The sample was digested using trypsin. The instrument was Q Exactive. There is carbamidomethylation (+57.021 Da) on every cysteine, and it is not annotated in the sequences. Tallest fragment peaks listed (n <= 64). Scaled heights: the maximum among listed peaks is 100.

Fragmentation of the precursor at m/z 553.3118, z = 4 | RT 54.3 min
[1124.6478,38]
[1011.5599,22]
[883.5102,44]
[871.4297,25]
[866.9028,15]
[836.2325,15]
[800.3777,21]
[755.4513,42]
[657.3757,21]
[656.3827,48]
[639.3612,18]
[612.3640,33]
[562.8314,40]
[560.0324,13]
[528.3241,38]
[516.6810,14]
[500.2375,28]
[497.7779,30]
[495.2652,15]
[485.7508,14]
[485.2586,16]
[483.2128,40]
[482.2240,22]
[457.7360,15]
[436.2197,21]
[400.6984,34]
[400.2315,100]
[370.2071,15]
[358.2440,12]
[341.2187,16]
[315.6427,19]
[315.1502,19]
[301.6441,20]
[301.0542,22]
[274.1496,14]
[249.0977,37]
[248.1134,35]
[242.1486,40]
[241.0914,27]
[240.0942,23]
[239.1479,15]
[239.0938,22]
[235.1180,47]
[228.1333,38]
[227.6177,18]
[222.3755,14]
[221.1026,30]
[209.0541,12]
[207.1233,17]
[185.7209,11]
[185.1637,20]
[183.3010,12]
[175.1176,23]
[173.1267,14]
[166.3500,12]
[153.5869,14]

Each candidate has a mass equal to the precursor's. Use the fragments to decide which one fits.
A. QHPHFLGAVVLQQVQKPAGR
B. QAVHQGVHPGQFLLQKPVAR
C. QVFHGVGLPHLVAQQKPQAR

QHPHFLGAVVLQQVQKPAGR, labeled A.

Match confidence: 0.99
Identified fragments:
y1: 175.1176
HP-CO internal: 207.1233
QV internal: 228.1333
HP internal: 235.1180
LQ internal: 242.1486
b2-H2O: 248.1134
b2-NH3: 249.0977
b5-H2O^2: 315.1502
b5-NH3^2: 315.6427
VLQ internal: 341.2187
LQQ internal: 370.2071
y4: 400.2315
b7-NH3^2: 400.6984
b8-NH3^2: 436.2197
b4-H2O: 482.2240
b4-NH3: 483.2128
b9-H2O^2: 485.2586
b9-NH3^2: 485.7508
y9-NH3^2: 497.7779
b4: 500.2375
y5: 528.3241
y10^2: 562.8314
y11^2: 612.3640
y6-NH3: 639.3612
y6: 656.3827
y7: 755.4513
b7-NH3: 800.3777
b8-NH3: 871.4297
y8: 883.5102
y9: 1011.5599
y10: 1124.6478